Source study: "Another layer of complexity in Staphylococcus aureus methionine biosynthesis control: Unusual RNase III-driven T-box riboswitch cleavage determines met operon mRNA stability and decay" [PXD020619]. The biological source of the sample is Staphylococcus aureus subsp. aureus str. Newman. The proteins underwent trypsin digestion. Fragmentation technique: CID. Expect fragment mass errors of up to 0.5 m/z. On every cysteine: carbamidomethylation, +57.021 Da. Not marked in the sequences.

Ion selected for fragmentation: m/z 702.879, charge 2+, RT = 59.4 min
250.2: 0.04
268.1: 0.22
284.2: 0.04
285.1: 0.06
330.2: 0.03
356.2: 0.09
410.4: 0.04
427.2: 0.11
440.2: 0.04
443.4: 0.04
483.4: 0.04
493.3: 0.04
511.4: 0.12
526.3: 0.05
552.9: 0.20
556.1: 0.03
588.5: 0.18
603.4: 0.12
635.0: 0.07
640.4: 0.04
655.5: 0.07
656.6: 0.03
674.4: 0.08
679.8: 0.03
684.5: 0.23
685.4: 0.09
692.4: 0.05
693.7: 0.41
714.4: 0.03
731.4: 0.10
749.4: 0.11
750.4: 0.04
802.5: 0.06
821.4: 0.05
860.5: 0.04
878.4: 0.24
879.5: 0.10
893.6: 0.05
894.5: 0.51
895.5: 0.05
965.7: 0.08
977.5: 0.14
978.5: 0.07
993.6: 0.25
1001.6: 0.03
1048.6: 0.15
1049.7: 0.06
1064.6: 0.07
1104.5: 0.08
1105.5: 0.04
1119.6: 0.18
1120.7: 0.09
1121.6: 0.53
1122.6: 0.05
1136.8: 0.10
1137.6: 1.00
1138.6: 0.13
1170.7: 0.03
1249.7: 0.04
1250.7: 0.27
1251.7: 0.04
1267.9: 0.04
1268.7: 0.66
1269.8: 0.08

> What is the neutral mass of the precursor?
1403.743 Da, which is the difference m/z − 1.00728 multiplied by 2.

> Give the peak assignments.
ion	m/z
y2	268.1
y4	440.2
y5	603.4
y6	731.4
y7	894.5
y8	993.6
y9	1064.6
y10	1121.6
y11	1268.7
y11^2	635.0
b2	284.2
b5	511.4
b6	674.4
b7	802.5
b8	965.7
b10	1137.6
b11	1250.7
y2-H2O	250.2
y6-NH3	714.4
b5-H2O	493.3
b10-H2O	1119.6
a5	483.4
precursor-H2O^2	693.7
y7 iso1	895.5
b10-H2O iso1	1120.7
y10 iso1	1122.6
b10 iso1	1138.6
y11 iso1	1269.8

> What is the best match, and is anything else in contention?
K[Label:13C(6)15N(2)]FGAVYQYGDIK[Label:13C(6)15N(2)] (prob. 99%)

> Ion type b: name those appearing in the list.
b2, b5, b6, b7, b8, b10 and b11.

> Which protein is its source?
Thioredoxin reductase (trxB, P66010), residues 73 to 84.

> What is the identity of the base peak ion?
The peak at m/z 1137.6 is assigned to b10, which represents the first 10 residues (KFGAVYQYGD), charge 1+.

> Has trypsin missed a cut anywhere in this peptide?
None.